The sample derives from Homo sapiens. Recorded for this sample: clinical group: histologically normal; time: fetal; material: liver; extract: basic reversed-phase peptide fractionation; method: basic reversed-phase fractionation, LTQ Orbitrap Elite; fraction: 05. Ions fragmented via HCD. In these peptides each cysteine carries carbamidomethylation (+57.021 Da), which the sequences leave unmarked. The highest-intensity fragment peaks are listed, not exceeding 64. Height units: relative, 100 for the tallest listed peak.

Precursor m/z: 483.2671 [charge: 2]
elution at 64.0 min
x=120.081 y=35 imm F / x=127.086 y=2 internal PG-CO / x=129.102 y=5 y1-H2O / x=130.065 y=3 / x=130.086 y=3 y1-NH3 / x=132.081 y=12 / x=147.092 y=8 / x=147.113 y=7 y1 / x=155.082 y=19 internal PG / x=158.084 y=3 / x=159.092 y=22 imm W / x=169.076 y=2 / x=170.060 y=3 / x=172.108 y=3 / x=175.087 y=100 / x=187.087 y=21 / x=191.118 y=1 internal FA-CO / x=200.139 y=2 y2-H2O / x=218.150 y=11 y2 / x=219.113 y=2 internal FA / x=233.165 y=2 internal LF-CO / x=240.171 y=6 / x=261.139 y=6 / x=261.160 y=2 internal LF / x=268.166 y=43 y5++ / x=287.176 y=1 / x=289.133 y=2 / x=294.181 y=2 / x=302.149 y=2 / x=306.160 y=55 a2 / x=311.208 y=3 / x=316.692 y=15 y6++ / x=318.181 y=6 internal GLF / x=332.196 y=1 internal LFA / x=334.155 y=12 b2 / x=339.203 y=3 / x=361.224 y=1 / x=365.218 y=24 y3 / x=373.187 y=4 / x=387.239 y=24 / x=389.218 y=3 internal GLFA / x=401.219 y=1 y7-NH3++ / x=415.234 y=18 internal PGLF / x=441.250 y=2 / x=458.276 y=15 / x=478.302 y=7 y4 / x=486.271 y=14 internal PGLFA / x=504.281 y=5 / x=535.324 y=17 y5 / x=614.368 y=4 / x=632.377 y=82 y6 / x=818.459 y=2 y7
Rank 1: FWPGLFAK, 0.99
Formula: C51H68N10O9
Error: +2.7 ppm
Matched intensity: 64%
Species: Homo sapiens